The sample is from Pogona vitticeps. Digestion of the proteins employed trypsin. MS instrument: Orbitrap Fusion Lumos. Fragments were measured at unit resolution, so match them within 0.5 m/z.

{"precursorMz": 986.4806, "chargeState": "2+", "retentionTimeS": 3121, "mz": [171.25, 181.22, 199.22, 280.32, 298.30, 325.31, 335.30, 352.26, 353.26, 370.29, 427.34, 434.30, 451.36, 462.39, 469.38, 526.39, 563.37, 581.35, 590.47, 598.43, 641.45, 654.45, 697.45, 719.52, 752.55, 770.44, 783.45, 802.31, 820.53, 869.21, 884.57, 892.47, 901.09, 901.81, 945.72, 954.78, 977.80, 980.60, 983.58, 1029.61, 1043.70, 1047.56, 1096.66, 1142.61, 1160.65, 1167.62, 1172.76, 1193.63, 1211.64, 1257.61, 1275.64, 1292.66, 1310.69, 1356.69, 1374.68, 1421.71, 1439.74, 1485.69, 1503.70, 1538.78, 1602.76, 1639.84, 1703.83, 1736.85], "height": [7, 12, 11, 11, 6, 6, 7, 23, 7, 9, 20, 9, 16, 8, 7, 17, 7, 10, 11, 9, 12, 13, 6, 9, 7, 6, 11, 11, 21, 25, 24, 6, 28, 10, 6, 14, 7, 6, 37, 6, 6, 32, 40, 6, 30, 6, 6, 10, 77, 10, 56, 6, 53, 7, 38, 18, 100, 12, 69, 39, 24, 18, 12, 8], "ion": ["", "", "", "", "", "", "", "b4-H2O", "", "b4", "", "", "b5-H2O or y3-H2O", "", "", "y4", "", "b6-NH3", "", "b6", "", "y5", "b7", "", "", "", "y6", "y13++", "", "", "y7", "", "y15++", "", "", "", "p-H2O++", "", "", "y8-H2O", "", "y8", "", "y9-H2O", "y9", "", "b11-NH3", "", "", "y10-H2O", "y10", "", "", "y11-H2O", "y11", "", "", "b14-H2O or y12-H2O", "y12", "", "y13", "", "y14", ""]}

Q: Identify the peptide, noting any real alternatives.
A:
* GNPTVEVDLYTEKGM(ox)FR (prob. 99%)

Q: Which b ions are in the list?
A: b4, b6 and b7.